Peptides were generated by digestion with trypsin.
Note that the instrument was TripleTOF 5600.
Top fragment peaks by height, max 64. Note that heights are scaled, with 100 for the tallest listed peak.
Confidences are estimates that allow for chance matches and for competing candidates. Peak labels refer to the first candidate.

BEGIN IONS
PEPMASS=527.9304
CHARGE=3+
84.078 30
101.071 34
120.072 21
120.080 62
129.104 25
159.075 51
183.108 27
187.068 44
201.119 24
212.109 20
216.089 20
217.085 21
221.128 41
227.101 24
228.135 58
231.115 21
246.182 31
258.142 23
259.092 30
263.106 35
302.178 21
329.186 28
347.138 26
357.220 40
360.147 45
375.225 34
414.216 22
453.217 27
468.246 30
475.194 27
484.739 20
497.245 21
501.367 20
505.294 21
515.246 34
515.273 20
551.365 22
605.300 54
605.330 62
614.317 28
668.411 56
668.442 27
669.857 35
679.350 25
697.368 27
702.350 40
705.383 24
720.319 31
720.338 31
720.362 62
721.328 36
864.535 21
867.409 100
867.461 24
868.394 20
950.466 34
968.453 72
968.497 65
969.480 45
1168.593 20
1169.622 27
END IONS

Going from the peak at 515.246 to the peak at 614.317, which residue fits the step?
The distance between the peaks is 99.071, which fits the residue mass of valine (V), 99.068.

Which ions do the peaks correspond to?
246.182 = y2; 375.225 = y3; 720.338 = y6; 867.409 = y7; 968.453 = y8; 484.739 = y8++; 1168.593 = y10; 187.068 = b2; 515.246 = b5; 614.317 = b6; 129.104 = y1-H2O; 950.466 = y8-H2O; 497.245 = b5-H2O; 159.075 = a2; 258.142 = a3; 101.071 = Imm-Q; 120.080 = Imm-F

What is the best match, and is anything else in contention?
GEVQTVTFDTEEVK
P(correct): 99%
Not ruled out: none found

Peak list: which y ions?
y2, y3, y6, y7, y8 and y10.